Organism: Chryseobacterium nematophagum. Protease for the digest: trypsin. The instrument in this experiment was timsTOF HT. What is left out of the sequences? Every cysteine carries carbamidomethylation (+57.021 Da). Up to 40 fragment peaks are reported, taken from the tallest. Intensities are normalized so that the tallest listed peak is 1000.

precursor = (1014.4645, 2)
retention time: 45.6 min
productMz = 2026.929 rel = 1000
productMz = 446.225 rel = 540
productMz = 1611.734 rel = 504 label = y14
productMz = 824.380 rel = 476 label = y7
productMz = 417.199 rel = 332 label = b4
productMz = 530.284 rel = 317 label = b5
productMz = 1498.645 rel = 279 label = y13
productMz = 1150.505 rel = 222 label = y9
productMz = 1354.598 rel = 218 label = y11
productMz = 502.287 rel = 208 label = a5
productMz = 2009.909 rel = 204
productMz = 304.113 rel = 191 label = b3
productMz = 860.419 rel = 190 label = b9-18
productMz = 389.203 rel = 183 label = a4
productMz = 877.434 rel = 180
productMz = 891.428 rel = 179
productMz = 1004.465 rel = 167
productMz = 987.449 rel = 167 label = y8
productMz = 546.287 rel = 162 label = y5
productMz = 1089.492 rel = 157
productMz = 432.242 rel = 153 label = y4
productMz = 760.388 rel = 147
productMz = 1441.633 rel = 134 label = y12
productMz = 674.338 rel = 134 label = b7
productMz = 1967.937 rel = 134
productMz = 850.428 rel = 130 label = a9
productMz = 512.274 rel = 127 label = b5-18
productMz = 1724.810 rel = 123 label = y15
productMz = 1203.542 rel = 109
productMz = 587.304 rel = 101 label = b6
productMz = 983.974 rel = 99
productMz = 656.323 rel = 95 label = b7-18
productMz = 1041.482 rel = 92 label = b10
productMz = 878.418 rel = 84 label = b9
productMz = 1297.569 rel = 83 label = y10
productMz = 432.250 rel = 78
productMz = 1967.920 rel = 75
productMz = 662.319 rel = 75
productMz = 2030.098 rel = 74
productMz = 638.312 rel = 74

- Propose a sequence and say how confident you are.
  TSDILGSGFYYYDNPTSK (99%)

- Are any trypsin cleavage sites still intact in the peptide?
  Missed cleavages: none.

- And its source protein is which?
  Uncharacterized protein (D1632_01880, A0A3M7LDC3), residues 83 to 100.

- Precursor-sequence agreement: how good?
  The mass error is -0.8 ppm, as the calculated m/z is 1014.4653.

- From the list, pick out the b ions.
  b3, b4, b5, b6, b7, b9 and b10.